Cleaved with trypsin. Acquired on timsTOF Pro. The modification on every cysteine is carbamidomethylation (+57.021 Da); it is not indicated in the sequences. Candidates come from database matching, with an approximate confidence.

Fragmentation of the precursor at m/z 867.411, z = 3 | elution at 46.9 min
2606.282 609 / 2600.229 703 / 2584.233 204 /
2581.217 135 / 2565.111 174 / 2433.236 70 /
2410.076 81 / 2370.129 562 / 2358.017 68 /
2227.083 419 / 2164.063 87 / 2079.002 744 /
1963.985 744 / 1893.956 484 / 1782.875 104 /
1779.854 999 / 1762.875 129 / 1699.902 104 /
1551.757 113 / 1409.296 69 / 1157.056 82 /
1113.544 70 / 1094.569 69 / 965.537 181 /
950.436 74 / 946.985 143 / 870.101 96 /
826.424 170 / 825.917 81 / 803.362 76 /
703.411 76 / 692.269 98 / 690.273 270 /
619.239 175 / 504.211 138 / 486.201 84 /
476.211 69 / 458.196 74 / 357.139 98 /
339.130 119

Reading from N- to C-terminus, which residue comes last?
Lysine (K).

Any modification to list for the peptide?
No modification to report.

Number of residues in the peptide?
It has 23 residues.

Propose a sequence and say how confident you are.
ETGSFDAIEVDDNLEVYLEKGEK
Match confidence: very high

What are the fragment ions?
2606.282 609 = unknown / 2600.229 703 = precursor+ / 2584.233 204 = unknown /
2581.217 135 = unknown / 2565.111 174 = unknown / 2433.236 70 = unknown /
2410.076 81 = unknown / 2370.129 562 = y21+ / 2358.017 68 = unknown /
2227.083 419 = unknown / 2164.063 87 = unknown / 2079.002 744 = y18+ /
1963.985 744 = y17+ / 1893.956 484 = unknown / 1782.875 104 = unknown /
1779.854 999 = y15+ / 1762.875 129 = unknown / 1699.902 104 = unknown /
1551.757 113 = y13+ / 1409.296 69 = unknown / 1157.056 82 = y20++ /
1113.544 70 = y19++ / 1094.569 69 = y9+ / 965.537 181 = y8+ /
950.436 74 = unknown / 946.985 143 = y16++ / 870.101 96 = unknown /
826.424 170 = unknown / 825.917 81 = y14++ / 803.362 76 = b8-H2O+ /
703.411 76 = y6+ / 692.269 98 = unknown / 690.273 270 = b7-H2O+ /
619.239 175 = b6-H2O+ / 504.211 138 = b5-H2O+ / 486.201 84 = unknown /
476.211 69 = unknown / 458.196 74 = unknown / 357.139 98 = b4-H2O+ /
339.130 119 = unknown